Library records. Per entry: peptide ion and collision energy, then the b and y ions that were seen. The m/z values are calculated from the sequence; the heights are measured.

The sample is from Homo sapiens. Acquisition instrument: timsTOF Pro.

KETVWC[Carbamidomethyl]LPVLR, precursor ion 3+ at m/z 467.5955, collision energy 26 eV
484.3242|100 [y4]
644.3402|57 [b5]
387.2714|46 [y3]
359.1925|44 [b3]
757.4389|39 [y6]
597.4083|38 [y5]
917.4550|38 [b7]
288.2030|37 [y2]
458.2609|25 [b4]
804.3709|4 [b6]

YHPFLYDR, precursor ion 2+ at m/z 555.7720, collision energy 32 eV
810.4145|100 [y6]
566.2933|39 [y4]
453.2092|37 [y3]
713.3617|37 [y5]
301.1295|24 [b2]
290.1459|18 [y2]

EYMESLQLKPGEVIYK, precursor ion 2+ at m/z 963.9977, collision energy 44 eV
933.5404|100 [y8]
640.2283|97 [b5]
522.3286|89 [y4]
424.1537|76 [b3]
805.4454|76 [y7]
994.4550|67 [b8]
753.3124|52 [b6]
1287.7671|47 [y11]
310.1761|46 [y2]
881.3710|43 [b7]
1374.7991|31 [y12]
1122.5499|19 [b9]

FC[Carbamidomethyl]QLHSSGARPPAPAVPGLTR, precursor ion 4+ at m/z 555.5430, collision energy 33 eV
272.1661|100 [y5++]
543.3250|88 [y5]
767.4285|76 [y16++]
723.9124|66 [y15++]
789.3857|66 [b15++]
705.3408|64 [b13++]
538.3166|63 [y11++]
308.1064|63 [b2]
978.5731|56 [y10]
389.2507|56 [y3]
446.2722|53 [y4]
616.3671|51 [y12++]
835.9579|44 [y17++]
686.3079|43 [b5]
276.1666|40 [y2]
892.4999|40 [y18++]
436.1649|38 [b3]
773.3399|36 [b6]
1075.6259|35 [y11]
713.4305|34 [y7]
810.4832|23 [y8]